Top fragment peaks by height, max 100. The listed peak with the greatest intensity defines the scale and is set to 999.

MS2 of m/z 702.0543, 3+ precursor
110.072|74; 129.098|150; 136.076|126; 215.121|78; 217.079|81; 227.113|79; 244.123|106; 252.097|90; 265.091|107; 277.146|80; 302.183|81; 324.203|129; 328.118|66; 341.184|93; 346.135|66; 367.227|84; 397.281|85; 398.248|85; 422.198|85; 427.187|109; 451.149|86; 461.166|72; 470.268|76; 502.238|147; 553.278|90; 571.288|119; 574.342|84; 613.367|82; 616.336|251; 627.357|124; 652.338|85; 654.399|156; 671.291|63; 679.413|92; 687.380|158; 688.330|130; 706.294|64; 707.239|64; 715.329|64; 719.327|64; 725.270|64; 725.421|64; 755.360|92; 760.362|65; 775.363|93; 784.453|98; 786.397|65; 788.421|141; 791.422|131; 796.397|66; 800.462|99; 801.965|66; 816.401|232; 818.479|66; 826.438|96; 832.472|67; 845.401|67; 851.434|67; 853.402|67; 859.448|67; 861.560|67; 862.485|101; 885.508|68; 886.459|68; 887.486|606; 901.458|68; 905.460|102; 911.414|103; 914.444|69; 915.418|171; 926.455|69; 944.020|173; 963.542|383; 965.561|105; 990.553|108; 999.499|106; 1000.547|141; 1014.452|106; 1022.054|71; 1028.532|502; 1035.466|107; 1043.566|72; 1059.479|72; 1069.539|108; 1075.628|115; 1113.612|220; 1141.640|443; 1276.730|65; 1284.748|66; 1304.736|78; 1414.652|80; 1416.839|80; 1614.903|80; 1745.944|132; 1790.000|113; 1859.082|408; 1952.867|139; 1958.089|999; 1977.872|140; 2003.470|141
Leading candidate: DETVSRQVLIYLARELAAG
Probability: 0.99
Mods: none | Elemental formula: C92H154N26O30 | Precursor error: +4.1 ppm | Intensity explained: 40% | Bond coverage: 12 of 18 | Organism: Homo sapiens
Peak identities: 616.336 -> y6 | 687.380 -> y7 | 800.462 -> y8 | 963.542 -> y9 | 1416.839 -> y13 | 346.135 -> b3 | 688.330 -> b6 | 816.401 -> b7 | 915.418 -> b8 | 1028.532 -> b9 | 1141.640 -> b10 | 1304.736 -> b11 | 887.486 -> b15²⁺ | 944.020 -> b16²⁺ | 1958.089 -> b17 | 328.118 -> b3-H2O | 427.187 -> b4-H2O | 671.291 -> b6-NH3 | 217.079 -> a2 | 1000.547 -> a9 | 136.076 -> immonium Y

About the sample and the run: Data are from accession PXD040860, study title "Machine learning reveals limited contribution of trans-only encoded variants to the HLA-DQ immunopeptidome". The origin of the sample is Homo sapiens. The peptides were measured without protease digestion. The experiment used TripleTOF 5600 as its mass spectrometer.